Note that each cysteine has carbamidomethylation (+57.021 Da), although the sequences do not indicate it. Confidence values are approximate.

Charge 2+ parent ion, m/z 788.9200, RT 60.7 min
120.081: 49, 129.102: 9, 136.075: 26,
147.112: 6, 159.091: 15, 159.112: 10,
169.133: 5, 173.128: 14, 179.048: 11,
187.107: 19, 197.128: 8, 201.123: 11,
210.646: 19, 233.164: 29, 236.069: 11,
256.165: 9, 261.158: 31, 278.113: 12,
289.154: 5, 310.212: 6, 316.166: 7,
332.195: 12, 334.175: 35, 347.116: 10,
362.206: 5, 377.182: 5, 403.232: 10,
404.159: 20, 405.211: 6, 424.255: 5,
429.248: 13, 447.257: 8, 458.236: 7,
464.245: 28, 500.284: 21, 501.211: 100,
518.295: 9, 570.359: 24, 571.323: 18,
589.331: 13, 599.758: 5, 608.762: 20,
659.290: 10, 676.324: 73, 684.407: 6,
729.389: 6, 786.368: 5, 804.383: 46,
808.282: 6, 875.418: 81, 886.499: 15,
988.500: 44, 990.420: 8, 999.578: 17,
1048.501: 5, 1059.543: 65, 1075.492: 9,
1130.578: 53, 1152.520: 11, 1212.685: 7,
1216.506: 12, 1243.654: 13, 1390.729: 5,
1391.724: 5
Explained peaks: 120.081 (imm F) | 159.112 (a_2) | 187.107 (b_2) | 233.164 (FL-CO internal) | 256.165 (LAA internal) | 261.158 (FL internal) | 316.166 (b_3-H2O) | 332.195 (FLA internal) | 334.175 (b_3) | 403.232 (FLAA internal) | 429.248 (b_4-H2O) | 447.257 (b_4) | 464.245 (y_4) | 500.284 (b_5-H2O) | 518.295 (b_5) | 571.323 (b_6-H2O) | 589.331 (b_6) | 676.324 (y_6) | 684.407 (b_7-H2O) | 786.368 (y_7-H2O) | 804.383 (y_7) | 875.418 (y_8) | 988.500 (y_9) | 1059.543 (y_10) | 1130.578 (y_11) | 1243.654 (y_12) | 1390.729 (y_13) | 1391.724 (y_13 M+1)
Peptide candidates:
#1 SVFLAALAQPDSTTR (99%)
Theoretical neutral mass: 1575.8257 Da; Error: -0.1 ppm; Bond coverage: 9 of 14; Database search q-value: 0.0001; Protein match: ADP-ribosylation factor-like protein 3 (LOC116303450, A0A6P8IR22); Residues: 73-87; Order not fixed by the main ion series: S1-V2, P10-D11, S12-R15

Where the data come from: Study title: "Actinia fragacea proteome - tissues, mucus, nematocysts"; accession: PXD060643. organism=Actinia fragacea. Recorded for this sample: material: nematocysts; extract: SDT buffer protein extract, trypsin digest. For digestion, trypsin was used. Instrument = Q Exactive HF.